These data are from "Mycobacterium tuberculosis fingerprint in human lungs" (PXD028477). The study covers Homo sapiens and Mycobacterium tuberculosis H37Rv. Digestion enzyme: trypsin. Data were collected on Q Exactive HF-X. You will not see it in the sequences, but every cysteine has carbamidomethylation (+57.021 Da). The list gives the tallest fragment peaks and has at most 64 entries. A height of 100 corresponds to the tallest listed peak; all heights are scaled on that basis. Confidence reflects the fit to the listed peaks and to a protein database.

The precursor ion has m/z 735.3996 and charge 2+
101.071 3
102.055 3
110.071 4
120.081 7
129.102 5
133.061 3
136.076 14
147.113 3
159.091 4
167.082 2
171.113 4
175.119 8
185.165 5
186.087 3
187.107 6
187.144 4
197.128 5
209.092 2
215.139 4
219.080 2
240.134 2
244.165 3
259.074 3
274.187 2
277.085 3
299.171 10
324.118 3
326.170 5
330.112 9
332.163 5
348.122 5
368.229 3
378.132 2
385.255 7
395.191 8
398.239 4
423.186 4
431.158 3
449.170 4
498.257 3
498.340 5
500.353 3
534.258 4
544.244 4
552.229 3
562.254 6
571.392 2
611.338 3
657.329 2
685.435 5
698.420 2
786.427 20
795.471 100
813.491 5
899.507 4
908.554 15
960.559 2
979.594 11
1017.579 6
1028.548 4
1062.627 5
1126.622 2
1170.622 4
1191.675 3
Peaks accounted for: 175.119 -> y1+ +R; 385.255 -> y3+ +PL; 498.340 -> y4+ +L; 698.420 -> y6+ +AE; 795.471 -> y7+ +P; 398.239 -> y7++; 908.554 -> y8+ +L; 979.594 -> y9+ +A; 1126.622 -> y10+ +M(ox); 215.139 -> b2+ +LT; 562.254 -> b5+ +EM(ox)A; 368.229 -> y3-NH3+; 1062.627 -> y10-CH4SO+; 1191.675 -> y11-CH4SO+; 197.128 -> b2-H2O+; 326.170 -> b3-H2O+; 498.257 -> b5-CH4SO+; 544.244 -> b5-H2O+; 611.338 -> b6-CH4SO+; 657.329 -> b6-H2O+; 187.144 -> a2+; 534.258 -> a5+; 219.080 -> internal-M(ox)A; 259.074 -> internal-EM(ox)-H2O; 277.085 -> internal-EM(ox); 330.112 -> internal-EM(ox)A-H2O; 332.163 -> internal-M(ox)AL; 348.122 -> internal-EM(ox)A; 378.132 -> internal-TEM(ox); 449.170 -> internal-TEM(ox)A; 102.055 -> imm(E)
Putative peptide: LTEM(ox)ALPAELPLR
How sure: good, 90%
Mods: oxidation on M4; Elemental formula: C65H112N16O20S; Mass error: -7.7 ppm; Matched intensity: 61%; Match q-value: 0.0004; Protein match: ESX-3 secretion system protein EccD3 (eccD3, P9WNQ3); Position in protein: 19-31; Observed mass: 1468.785 Da; Residues whose order the peaks leave open: L1-T2, A8-E9, P11-L12